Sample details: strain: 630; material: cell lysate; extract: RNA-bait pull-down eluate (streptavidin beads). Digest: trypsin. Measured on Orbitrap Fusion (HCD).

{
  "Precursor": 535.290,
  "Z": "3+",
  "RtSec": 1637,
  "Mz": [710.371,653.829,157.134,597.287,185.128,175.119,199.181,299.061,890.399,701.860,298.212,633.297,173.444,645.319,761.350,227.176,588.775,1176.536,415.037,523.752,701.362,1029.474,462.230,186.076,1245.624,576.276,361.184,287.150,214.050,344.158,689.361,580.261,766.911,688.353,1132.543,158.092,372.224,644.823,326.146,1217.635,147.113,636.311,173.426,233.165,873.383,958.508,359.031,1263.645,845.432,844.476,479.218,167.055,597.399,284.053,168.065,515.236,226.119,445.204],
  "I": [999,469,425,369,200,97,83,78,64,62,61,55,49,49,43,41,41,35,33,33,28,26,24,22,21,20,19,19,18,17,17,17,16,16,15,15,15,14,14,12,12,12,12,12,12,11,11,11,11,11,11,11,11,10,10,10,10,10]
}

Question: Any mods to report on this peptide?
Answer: No, none.

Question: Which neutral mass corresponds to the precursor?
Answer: 1602.848 Da; that is (m/z − 1.00728) times 3.

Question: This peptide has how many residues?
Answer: Residue count: 14.

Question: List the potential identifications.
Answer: AILLFREQGNTGER
Confidence in the match: 99%

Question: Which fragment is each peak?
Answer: y1 (175.119); y3 (361.184); y4 (462.230); y5 (576.276); y6 (633.297); y7 (761.350); y8 (890.399); y9(2+) (523.752); y10(2+) (597.287); y11(2+) (653.829); y12(2+) (710.371); y13(2+) (766.911); b2 (185.128); b3 (298.212); y1-NH3 (158.092); y3-NH3 (344.158); y4-NH3 (445.204); y9-NH3 (1029.474); y9-NH3(2+) (515.236); y10-NH3 (1176.536); y10-NH3(2+) (588.775); y11-H2O(2+) (644.823); y11-NH3(2+) (645.319); y12-H2O(2+) (701.362); y12-NH3(2+) (701.860); a2 (157.134); int IL-CO (199.181); int IL (227.176)

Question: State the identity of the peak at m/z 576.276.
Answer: m/z 576.276: y5, the last 5 residues (NTGER), charge 1+.

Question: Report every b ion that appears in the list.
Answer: b2 and b3.

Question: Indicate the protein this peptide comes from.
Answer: Nitrite and sulfite reductase subunit (CD630_17960, Q187A4), residues 260 to 273.